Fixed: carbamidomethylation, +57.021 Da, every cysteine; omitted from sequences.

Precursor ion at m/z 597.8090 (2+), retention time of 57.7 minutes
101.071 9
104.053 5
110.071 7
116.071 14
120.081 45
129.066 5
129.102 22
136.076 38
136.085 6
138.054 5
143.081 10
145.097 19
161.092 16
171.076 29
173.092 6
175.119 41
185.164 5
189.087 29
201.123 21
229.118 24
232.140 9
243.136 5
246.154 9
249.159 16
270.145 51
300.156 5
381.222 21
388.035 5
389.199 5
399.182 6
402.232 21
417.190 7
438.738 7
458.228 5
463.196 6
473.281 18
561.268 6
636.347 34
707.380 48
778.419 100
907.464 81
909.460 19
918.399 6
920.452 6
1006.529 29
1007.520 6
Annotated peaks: 136.076 is imm Y | 143.081 is internal AA | 161.092 is a2 | 171.076 is b2-H2O | 175.119 is y1 | 189.087 is b2 | 201.123 is internal TV | 229.118 is internal VE | 246.154 is y2 | 270.145 is b3-H2O | 300.156 is internal VEA | 399.182 is b4-H2O | 473.281 is y4 | 636.347 is y5 | 707.380 is y6 | 778.419 is y7 | 907.464 is y8 | 1006.529 is y9
Leading candidate: STVEAAYNIAR (prob. 99%)
Modifications: none; Monoisotopic mass: 1193.6041 Da; Precursor mass error: -0.5 ppm; Explained intensity: 66%; Cleavages seen: 8 of 10; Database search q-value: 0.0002; Precursor neutral mass: 1193.603 Da

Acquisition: Proteolysis: trypsin. Instrument: Q Exactive HF, HCD.